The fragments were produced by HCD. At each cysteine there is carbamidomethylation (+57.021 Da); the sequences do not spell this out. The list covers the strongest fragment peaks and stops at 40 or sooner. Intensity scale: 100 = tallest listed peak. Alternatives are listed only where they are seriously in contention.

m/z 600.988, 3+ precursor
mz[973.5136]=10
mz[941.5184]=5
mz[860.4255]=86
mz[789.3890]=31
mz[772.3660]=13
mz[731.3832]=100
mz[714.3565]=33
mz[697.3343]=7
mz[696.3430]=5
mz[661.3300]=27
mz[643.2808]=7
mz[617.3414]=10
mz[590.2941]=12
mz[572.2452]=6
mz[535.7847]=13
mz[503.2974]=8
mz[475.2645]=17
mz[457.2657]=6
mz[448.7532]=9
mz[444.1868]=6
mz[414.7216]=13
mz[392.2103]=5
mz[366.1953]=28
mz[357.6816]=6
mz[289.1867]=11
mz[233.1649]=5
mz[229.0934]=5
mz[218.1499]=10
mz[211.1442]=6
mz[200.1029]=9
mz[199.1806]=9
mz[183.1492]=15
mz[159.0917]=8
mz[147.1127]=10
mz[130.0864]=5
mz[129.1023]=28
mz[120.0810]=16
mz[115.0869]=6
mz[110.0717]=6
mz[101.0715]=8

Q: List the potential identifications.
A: KNFINNPLAQADWAAK
Confidence in the match: 99%
Alternatives: none in contention

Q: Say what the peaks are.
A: 147.1127 [y1] | 218.1499 [y2] | 289.1867 [y3] | 475.2645 [y4] | 590.2941 [y5] | 661.3300 [y6] | 789.3890 [y7] | 860.4255 [y8] | 973.5136 [y9] | 535.7847 [y10^2+] | 503.2974 [b4] | 617.3414 [b5] | 731.3832 [b6] | 366.1953 [b6^2+] | 414.7216 [b7^2+] | 941.5184 [b8] | 129.1023 [y1-18] | 130.0864 [y1-17] | 772.3660 [y7-17] | 714.3565 [b6-17] | 357.6816 [b6-17^2+] | 183.1492 [int. PL-28] | 200.1029 [int. AQ] | 211.1442 [int. PL] | 229.0934 [int. NN] | 444.1868 [int. ADWA] | 101.0715 [Imm-Q] | 120.0810 [Imm-F] | 159.0917 [Imm-W]

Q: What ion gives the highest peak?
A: m/z 731.3832, ion b6, the first 6 residues (KNFINN), charge 1+.

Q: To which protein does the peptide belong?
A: Myosin-9 (MYH9, P35579), residues 14 to 29.